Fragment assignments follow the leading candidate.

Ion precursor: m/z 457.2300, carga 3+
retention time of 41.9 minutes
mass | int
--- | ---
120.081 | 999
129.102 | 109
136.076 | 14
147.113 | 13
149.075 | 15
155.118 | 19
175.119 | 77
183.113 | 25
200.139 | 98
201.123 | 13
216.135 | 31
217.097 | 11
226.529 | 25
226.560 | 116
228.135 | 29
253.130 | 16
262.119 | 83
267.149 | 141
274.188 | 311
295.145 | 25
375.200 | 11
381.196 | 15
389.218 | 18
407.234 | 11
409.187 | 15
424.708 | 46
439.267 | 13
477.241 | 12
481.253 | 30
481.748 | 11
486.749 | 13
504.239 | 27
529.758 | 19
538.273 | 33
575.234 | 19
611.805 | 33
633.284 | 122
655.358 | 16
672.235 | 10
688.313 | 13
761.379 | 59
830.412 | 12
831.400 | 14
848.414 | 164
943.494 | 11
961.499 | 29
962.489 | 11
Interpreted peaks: 175.119 [y1], 274.188 [y2], 389.218 [y3], 504.239 [y4], 633.284 [y5], 761.379 [y6], 381.196 [y6++], 848.414 [y7], 424.708 [y7++], 961.499 [y8], 481.253 [y8++], 538.273 [y9++], 611.805 [y10++], 295.145 [b2], 409.187 [b3], 830.412 [y7-H2O], 831.400 [y7-NH3], 943.494 [y8-H2O], 529.758 [y9-NH3++], 267.149 [a2], 183.113 [int. LS-H2O], 200.139 [int. NL-CO], 201.123 [int. LS], 216.135 [int. SK], 228.135 [int. NL], 262.119 [int. FN], 120.081 [imm F]
Call: FFNLSKEDDVR - 0.99
Modifications: none; Theoretical neutral mass: 1368.6674 Da; Explained intensity: 84%; Cleavages seen: 10 of 10; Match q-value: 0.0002; Source protein: 40S ribosomal protein S6 (FOMPIDRAFT_1022987, S8FVF2); Observed mass: 1368.668 Da; Order not fixed by the main ion series: none

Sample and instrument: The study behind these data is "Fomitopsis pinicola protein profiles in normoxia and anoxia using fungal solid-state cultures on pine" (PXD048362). Sample source (organism): Fomitopsis pinicola. Protein cleavage by trypsin. The spectra were recorded on Orbitrap Exploris 480.